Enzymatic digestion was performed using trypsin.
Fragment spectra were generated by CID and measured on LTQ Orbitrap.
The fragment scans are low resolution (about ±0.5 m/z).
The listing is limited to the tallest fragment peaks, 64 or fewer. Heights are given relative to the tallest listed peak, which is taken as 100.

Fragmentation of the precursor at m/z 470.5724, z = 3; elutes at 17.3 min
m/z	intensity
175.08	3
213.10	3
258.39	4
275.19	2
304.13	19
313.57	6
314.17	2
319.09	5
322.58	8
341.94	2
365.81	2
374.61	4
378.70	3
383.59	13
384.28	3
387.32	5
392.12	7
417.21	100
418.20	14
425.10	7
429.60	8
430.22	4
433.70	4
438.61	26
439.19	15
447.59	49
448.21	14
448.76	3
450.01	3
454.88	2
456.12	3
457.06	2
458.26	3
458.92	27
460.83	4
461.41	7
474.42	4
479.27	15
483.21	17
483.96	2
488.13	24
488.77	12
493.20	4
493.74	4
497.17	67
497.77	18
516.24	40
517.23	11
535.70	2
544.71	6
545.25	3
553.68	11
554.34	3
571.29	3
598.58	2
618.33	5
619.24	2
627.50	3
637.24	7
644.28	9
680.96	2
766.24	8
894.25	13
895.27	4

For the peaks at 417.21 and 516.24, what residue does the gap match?
The step is 99.03; valine (V) has residue mass 99.07 and matches it.

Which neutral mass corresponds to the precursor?
1408.695 Da, obtained as 3 × (m/z − 1.00728).

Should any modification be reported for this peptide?
No, none to report.

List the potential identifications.
STHVPDEQVLER, 99%

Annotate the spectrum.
[(417.21, "y3+"), (497.17, "b9++"), (447.59, "b8++"), (516.24, "y4+"), (438.61, "b8-H2O++"), (488.13, "b9-H2O++"), (304.13, "y2+"), (418.20, "y3+ isotope"), (383.59, "b7++"), (894.25, "b8+"), (553.68, "b10++"), (517.23, "y4+ isotope"), (644.28, "y5+"), (766.24, "b7+"), (637.24, "b6+"), (425.10, "b4+"), (319.09, "b6++"), (387.32, "y6++"), (618.33, "b11++"), (493.20, "y8++"), (895.27, "b8+ isotope"), (175.08, "y1+")]

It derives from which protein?
Oxidoreductase (yusZ1, Q9HSR4, Halobacterium salinarum), residues 207 to 218.